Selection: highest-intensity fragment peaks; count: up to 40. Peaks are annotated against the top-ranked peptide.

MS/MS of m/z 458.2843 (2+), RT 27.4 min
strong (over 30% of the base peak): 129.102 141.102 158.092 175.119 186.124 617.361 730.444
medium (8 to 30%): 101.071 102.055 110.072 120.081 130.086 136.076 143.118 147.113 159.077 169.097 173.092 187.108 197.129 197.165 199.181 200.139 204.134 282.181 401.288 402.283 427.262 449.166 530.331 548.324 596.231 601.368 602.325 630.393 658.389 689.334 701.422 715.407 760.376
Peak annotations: y1 at 175.119, y3 at 401.288, y4 at 530.331, y5 at 617.361, y6 at 730.444, b1 at 186.124, y1-NH3 at 158.092, b2-NH3 at 282.181, imm E at 102.055
Peptide call: (cam)-KLSELLR (prob. 70%); K(cam)LSELLR (prob. 15%)
Measured neutral mass: 914.554 Da

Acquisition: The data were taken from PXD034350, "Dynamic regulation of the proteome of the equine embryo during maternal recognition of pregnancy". In terms of species, the sample is from Equus caballus. Experimental condition: material: embryo (conceptus). Enzymatic digestion was performed using trypsin. Precursors were fragmented using HCD; instrument: Q Exactive HF.